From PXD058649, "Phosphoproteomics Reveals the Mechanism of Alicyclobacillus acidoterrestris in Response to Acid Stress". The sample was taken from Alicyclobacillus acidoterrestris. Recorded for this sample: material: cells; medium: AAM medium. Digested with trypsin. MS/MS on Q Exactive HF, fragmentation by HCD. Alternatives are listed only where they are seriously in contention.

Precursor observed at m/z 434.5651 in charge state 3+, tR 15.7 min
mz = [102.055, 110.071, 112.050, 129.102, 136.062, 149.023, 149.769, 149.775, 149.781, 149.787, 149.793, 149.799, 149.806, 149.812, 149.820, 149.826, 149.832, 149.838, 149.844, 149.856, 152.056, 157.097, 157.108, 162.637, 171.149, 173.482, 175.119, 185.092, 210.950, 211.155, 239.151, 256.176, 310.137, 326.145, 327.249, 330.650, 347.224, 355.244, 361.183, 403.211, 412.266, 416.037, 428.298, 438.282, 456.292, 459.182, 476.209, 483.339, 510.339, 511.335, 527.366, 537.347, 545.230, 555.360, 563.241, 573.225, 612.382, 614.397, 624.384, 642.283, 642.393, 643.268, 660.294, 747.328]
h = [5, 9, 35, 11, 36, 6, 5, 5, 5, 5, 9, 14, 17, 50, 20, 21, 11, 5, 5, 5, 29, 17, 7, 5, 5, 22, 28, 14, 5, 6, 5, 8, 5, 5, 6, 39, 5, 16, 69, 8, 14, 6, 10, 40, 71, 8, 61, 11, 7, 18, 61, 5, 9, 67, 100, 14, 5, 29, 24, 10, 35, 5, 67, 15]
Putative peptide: RVVTVSPSN(+0.98)GER
Estimated probability: 99%
Formula: C53H92N18O20
Explained intensity: 65%
Backbone bonds with an ion: 9 of 11
Species: Alicyclobacillus acidoterrestris
Peak identities: 563.241 y5 | 456.292 b4 | 361.183 y3 | 660.294 y6 | 555.360 b5 | 476.209 y4 | 527.366 a5 | 438.282 b4-H2O | 330.650 y6++ | 642.393 b6 | 614.397 a6 | 175.119 y1 | 624.384 b6-H2O | 157.097 internal SP-CO | 355.244 b3 | 747.328 y7 | 185.092 internal SP | 428.298 a4 | 642.283 y6-H2O | 545.230 y5-H2O | 256.176 b2 | 459.182 y4-NH3 | 157.108 y1-H2O | 327.249 a3 | 643.268 y6-NH3 | 239.151 b2-NH3 | 102.055 imm. E | 537.347 b5-H2O